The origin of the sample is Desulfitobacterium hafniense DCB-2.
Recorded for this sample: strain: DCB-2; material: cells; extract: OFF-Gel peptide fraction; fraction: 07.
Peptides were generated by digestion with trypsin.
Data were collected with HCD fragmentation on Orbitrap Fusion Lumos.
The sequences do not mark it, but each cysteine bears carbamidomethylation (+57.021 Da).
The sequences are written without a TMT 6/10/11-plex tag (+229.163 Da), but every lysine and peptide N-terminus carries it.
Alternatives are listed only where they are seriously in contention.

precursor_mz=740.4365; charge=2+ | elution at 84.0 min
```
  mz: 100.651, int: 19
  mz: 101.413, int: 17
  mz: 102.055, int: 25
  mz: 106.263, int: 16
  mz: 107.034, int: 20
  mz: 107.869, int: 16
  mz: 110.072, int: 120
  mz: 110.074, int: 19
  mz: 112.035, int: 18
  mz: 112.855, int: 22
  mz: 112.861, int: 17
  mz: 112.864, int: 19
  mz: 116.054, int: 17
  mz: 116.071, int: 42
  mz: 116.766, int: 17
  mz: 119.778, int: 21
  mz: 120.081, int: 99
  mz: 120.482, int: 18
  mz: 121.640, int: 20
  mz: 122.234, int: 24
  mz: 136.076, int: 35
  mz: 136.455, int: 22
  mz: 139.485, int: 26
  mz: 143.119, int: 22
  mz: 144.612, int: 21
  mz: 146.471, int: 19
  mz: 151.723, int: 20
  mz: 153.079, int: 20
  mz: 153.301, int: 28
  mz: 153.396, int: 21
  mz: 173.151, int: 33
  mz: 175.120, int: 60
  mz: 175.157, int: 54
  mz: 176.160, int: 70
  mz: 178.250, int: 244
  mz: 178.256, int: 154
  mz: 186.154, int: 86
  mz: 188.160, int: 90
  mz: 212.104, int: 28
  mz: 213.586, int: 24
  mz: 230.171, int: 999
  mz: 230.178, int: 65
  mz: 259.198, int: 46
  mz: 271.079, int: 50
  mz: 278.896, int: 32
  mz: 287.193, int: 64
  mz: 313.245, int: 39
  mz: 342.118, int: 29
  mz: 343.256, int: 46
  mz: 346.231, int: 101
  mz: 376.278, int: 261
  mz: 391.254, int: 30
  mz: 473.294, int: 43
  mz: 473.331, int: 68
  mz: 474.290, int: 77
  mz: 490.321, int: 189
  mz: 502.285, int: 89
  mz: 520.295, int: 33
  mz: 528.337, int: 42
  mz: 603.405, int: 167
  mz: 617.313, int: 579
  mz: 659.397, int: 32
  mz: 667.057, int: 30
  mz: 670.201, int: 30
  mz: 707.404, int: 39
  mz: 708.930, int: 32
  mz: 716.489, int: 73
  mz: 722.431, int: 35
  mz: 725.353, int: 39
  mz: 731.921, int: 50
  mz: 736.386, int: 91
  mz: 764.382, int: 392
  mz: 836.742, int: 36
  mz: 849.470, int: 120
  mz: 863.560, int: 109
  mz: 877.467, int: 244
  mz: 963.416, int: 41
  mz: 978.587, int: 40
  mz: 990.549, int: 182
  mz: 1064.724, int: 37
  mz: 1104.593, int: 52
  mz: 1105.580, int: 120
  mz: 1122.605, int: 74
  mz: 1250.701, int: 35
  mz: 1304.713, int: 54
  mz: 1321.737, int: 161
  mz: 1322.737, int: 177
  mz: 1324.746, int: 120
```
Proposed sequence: GSQDFILNK
Reliability: very high, 99%
Elemental formula: C61[13C]8H112N14[15N]2O19; Monoisotopic mass: 1478.8499 Da; Mass error: +5.8 ppm; Explained intensity: 57%; Taxon: Desulfitobacterium hafniense; Neutral mass: 1478.858 Da; Order not fixed by the main ion series: S2-Q3
Fragment matches:
- 120.08: imm F
- 230.17: cleaved tag
- 259.20: a(1)
- 287.19: b(1)
- 346.23: a(2)
- 376.28: y(1)
- 473.29: y(2)-NH3
- 474.29: a(3)
- 490.32: y(2)
- 502.29: b(3)
- 603.41: y(3)
- 617.31: b(4)
- 716.49: y(4)
- 731.92: prec-NH3^2+
- 736.39: a(5)
- 764.38: b(5)
- 849.47: a(6)
- 863.56: y(5)
- 877.47: b(6)
- 978.59: y(6)
- 990.55: b(7)
- 1104.59: b(8)